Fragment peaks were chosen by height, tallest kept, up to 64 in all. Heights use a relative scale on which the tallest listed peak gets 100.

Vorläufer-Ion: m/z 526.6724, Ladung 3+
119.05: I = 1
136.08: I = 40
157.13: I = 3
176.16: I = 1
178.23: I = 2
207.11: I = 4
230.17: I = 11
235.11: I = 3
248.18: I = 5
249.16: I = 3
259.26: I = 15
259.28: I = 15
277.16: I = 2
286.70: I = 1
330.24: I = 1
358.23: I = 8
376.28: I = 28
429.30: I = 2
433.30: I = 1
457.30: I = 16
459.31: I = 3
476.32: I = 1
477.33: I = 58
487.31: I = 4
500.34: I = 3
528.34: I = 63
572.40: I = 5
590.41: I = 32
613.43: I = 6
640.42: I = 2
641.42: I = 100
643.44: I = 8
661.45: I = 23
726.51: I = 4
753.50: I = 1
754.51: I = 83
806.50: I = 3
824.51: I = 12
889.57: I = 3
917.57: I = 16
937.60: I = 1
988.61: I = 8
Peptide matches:
#1 (tmt)-QVAILYALTK(tmt) (prob. 99%)
Modified residues: a TMT 6/10/11-plex tag on the N-terminus and a TMT 6/10/11-plex tag on K10
Molecular formula: C69[13C]8H130N14[15N]2O18
Precursor mass error: -0.3 ppm
Matched intensity: 91%
Bonds covered: 9 of 9
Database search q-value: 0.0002
Organism: Bacillus subtilis
Observed mass: 1576.995 Da
Residues the ladder does not order: none
Identified fragments:
641.42  b4
754.51  b5
528.34  b3
477.33  y2
136.08  imm. Y
590.41  y3
376.28  y1
661.45  y4
457.30  b2
917.57  b6
824.51  y5
230.17  tag ion
358.23  b1
988.61  b7
643.44  y4-H2O
613.43  a4
572.40  y3-H2O
207.11  int. YA-CO
726.51  a5
806.50  y5-H2O
235.11  int. YA
459.31  y2-H2O
249.16  int. LY-CO
889.57  a6
500.34  a3
429.30  a2
277.16  int. LY
330.24  a1
286.70  y3-H2O²⁺
937.60  y6

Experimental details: Sampled organism(s): Bacillus subtilis PY79. Spores lysed in 8 M urea, reduced with TCEP, alkylated with chloroacetamide, digested with LysC and trypsin, C18 desalted, TMT10plex labelled, high-pH reversed-phase fractionated into 8 fractions; nano-UPLC C18 with Orbitrap Fusion Lumos HCD data-dependent acquisition. Sample details: strain: PY79; material: mature spores; extract: high pH reversed-phase peptide fraction; fraction: 8. The peptides result from digestion with trypsin.